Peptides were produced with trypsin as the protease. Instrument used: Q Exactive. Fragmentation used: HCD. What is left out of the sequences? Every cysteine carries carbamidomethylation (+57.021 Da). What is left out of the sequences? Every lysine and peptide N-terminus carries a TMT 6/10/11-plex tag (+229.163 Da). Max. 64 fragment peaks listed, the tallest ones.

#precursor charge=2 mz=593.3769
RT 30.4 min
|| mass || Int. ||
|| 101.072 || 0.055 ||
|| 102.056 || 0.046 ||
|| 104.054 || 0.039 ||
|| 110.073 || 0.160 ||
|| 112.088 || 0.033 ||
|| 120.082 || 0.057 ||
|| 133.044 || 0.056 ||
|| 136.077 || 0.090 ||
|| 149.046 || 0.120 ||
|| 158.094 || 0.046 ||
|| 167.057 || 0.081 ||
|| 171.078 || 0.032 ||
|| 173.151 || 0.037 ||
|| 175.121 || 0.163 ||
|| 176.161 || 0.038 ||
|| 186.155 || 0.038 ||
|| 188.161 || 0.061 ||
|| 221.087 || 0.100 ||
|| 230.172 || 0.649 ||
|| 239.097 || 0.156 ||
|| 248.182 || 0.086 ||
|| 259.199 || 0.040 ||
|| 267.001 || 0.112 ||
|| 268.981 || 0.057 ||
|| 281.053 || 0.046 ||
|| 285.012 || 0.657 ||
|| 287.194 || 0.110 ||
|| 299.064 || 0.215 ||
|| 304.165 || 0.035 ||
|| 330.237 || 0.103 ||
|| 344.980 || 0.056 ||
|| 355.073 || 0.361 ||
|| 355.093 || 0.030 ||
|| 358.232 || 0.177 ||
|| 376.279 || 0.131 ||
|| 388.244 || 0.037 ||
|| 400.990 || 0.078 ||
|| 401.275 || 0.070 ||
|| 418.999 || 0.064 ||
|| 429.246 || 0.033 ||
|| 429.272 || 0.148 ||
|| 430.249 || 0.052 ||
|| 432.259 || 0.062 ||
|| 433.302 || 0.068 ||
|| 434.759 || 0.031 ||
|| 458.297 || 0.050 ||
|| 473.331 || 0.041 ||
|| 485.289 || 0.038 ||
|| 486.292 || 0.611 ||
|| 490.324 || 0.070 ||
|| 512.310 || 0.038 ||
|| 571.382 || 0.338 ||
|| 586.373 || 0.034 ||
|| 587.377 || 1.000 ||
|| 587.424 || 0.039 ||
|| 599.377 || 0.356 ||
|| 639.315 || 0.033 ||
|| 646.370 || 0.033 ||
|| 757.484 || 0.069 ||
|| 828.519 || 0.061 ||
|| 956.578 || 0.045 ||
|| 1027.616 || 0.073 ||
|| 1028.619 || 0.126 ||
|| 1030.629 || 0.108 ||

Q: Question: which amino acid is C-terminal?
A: The residue is lysine (K).

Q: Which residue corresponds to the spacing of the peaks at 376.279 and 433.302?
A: The difference is 57.023, which corresponds to glycine (G), residue mass 57.021.

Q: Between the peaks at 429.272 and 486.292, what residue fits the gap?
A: The difference is 57.020, which corresponds to glycine (G), residue mass 57.021.

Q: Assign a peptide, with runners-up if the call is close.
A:
- GAAGIPGGK, secure

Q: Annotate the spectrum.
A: y1 = 376.279, y2 = 433.302, y3 = 490.324, y4 = 587.377, y6 = 757.484, y7 = 828.519, b1 = 287.194, b2 = 358.232, b3 = 429.272, b4 = 486.292, b5 = 599.377, a1 = 259.199, a2 = 330.237, a3 = 401.275, a4 = 458.297, a5 = 571.382, whole tag = 230.172

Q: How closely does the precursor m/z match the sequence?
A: The theoretical value, m/z 593.3714, yields a relative error of +9.2 ppm.

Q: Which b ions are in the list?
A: b1, b2, b3, b4 and b5.